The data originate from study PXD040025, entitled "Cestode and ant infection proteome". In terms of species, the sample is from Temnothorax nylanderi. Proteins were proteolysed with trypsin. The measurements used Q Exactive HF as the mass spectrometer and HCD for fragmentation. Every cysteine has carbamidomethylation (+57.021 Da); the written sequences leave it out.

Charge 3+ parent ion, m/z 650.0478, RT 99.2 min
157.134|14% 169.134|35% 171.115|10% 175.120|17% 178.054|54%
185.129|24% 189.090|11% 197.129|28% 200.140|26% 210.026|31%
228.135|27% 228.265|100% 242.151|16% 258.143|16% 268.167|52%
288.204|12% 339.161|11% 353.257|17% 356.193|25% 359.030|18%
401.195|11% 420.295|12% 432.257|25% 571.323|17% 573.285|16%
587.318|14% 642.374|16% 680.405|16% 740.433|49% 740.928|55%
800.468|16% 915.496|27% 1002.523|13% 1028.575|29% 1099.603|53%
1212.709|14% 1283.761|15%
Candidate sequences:
- AGINIPVAIALDTKGPEIR	99%
PTMs: none; Share of listed intensity explained: 33%; Bond coverage: 11 of 18; From protein: Pyruvate kinase (LOC112454404, A0A6J1PQE2); Residues: 100-118; Order taken from the database: A1-I3, P6-V7, I9-A10, T13-K14, G15-E17
Assigned peaks:
157.134|14% [unknown] 169.134|35% [unknown] 171.115|10% [unknown] 175.120|17% [y1] 178.054|54% [unknown]
185.129|24% [unknown] 189.090|11% [unknown] 197.129|28% [unknown] 200.140|26% [unknown] 210.026|31% [unknown]
228.135|27% [unknown] 228.265|100% [unknown] 242.151|16% [b3] 258.143|16% [unknown] 268.167|52% [int PVA]
288.204|12% [y2] 339.161|11% [unknown] 353.257|17% [unknown] 356.193|25% [b4] 359.030|18% [unknown]
401.195|11% [unknown] 420.295|12% [unknown] 432.257|25% [unknown] 571.323|17% [y5] 573.285|16% [unknown]
587.318|14% [unknown] 642.374|16% [y12^2] 680.405|16% [b14-18^2] 740.433|49% [y14^2] 740.928|55% [unknown]
800.468|16% [y7] 915.496|27% [y8] 1002.523|13% [unknown] 1028.575|29% [y9] 1099.603|53% [unknown]
1212.709|14% [y11] 1283.761|15% [unknown]